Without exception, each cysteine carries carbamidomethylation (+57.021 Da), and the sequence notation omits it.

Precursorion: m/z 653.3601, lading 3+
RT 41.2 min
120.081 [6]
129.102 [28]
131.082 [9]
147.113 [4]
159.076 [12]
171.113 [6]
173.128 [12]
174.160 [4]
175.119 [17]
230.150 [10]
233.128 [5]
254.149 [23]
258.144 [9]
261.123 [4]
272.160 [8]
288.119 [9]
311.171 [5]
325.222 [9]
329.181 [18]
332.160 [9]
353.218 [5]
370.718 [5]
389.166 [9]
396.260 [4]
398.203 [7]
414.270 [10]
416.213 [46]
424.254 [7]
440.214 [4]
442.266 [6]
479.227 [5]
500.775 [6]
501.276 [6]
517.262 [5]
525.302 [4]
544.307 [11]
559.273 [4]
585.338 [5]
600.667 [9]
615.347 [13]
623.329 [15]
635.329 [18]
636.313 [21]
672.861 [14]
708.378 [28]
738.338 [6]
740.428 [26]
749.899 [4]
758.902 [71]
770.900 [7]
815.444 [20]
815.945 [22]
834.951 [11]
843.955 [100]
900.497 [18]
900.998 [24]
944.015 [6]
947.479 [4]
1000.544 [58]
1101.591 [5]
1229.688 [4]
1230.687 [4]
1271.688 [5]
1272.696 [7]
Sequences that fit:
1. ASLGLTADTKPYPVKPGDK (99%)
Modifications: none | Molecular formula: C88H144N22O28 | Monoisotopic mass: 1957.0520 Da | Mass error: +3.3 ppm | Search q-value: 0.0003 | Protein: Rho GDP-dissociation inhibitor (RDI1, Q5AND4) | Protein positions: 44-62 | Precursor neutral mass: 1957.058 Da | Order not fixed by the main ion series: T9-K10, P11-Y12, P13-V14, P16-D18
Ion assignments: y1 147.113; y4 416.213; y5 544.307; y7 740.428; y7²⁺ 370.718; y9 1000.544; y9²⁺ 500.775; y11 1229.688; y11²⁺ 615.347; y12²⁺ 672.861; y13²⁺ 708.378; y14²⁺ 758.902; y15²⁺ 815.444; y16²⁺ 843.955; y17²⁺ 900.497; y17³⁺ 600.667; y18²⁺ 944.015; b2 159.076; b3 272.160; b4 329.181; b5 442.266; y1-H2O 129.102; y4-H2O 398.203; y14-H2O²⁺ 749.899; y16-H2O²⁺ 834.951; b3-H2O 254.149; b4-H2O 311.171; b5-H2O 424.254; b6-H2O 525.302; a2 131.082; a5 414.270; int(LG) 171.113; int(TK) 230.150; int(PY-CO) 233.128; int(SLG) 258.144; int(PY) 261.123; int(TAD) 288.119; int(PVK) 325.222; int(TADT) 389.166; int(PYPVK) 585.338; y9²⁺ M+1 501.276; y15²⁺ M+1 815.945; y17²⁺ M+1 900.998; y11 M+1 1230.687

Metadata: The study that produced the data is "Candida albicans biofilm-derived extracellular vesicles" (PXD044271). Source species: Candida albicans. Sample details: strain: SC5314; material: biofilm-derived extracellular vesicles; medium: RPMI 1640 with HEPES; time: 48 h biofilm growth. Proteins were digested with trypsin. Spectra from Q Exactive HF.